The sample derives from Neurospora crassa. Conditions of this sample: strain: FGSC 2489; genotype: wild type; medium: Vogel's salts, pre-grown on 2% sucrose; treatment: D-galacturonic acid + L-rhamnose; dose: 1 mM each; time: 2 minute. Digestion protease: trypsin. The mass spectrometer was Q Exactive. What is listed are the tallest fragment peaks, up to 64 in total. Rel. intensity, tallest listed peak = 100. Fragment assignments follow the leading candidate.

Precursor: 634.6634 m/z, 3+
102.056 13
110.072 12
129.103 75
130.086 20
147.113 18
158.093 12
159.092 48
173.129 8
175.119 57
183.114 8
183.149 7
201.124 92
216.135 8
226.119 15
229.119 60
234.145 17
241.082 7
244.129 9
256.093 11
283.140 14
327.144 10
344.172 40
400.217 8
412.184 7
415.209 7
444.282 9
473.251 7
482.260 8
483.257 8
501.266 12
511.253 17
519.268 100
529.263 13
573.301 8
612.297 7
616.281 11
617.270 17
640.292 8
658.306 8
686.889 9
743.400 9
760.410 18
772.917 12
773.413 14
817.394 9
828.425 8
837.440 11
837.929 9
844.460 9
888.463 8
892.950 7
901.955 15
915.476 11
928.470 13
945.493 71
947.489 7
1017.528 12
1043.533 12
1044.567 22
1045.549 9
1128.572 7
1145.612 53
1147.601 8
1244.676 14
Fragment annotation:
- 102.056: immonium E
- 129.103: y1-H2O
- 130.086: y1-NH3
- 147.113: y1
- 201.124: a2
- 216.135: y2-H2O
- 229.119: b2
- 234.145: y2
- 244.129: internal DK
- 400.217: internal GDKV
- 444.282: y4
- 473.251: y8++
- 573.301: y10++
- 640.292: b6-H2O
- 658.306: b6
- 686.889: y12++
- 760.410: y6
- 772.917: y14++
- 773.413: y14++ isotope
- 828.425: y15-H2O++
- 837.440: y15++
- 888.463: y7
- 892.950: y16-H2O++
- 901.955: y16++
- 928.470: y8-NH3
- 945.493: y8
- 1044.567: y9
- 1128.572: y10-NH3
- 1145.612: y10
- 1244.676: y11
Candidates:
  VEEGDKVTVGQC(+57.02)RPLSK - 0.99
PTMs: carbamidomethylation on C12 | Formula: C79H136N24O28S | Calculated mass: 1900.9677 Da | Precursor mass error: +0.4 ppm | Share of listed intensity explained: 54% | Cleavages seen: 13 of 16 | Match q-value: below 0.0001 | Measured neutral mass: 1900.968 Da